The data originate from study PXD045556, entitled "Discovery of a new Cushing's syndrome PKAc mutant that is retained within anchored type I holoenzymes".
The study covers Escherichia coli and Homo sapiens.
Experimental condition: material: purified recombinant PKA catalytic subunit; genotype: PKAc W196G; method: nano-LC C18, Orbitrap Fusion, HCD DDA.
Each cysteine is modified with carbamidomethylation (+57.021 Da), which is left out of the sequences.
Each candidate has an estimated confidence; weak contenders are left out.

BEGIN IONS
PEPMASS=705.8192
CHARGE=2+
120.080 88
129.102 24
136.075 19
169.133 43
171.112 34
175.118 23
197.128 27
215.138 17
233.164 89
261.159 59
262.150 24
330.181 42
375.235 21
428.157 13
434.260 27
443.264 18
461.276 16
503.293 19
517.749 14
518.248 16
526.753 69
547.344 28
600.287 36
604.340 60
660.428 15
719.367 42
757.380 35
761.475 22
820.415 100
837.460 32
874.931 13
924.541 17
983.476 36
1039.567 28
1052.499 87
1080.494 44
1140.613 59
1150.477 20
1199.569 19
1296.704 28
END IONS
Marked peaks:
| m/z | ion |
|---|---|
| 120.080 | Imm-F |
| 136.075 | Imm-Y |
| 175.118 | y1 |
| 233.164 | a2 |
| 261.159 | b2 |
| 262.150 | y2 |
| 330.181 | b3-H3PO4 |
| 375.235 | y3 |
| 428.157 | b3 |
| 503.293 | y4 |
| 526.753 | y9-H3PO4^2 |
| 600.287 | y10-H3PO4^2 |
| 604.340 | y5 |
| 719.367 | y6 |
| 820.415 | y7 |
| 983.476 | y8 |
| 1052.499 | y9-H3PO4 |
| 1150.477 | y9 |
| 1199.569 | y10-H3PO4 |
Top hit: LFS[+79.9663]YTDTQISR - 99%
Modifications: phosphorylation on S3; Chemical formula: C59H92N15O23P; Calculated mass: 1409.6228 Da; Precursor mass error: +0.7 ppm; Precursor neutral mass: 1409.624 Da; Residues whose order the peaks leave open: L1-F2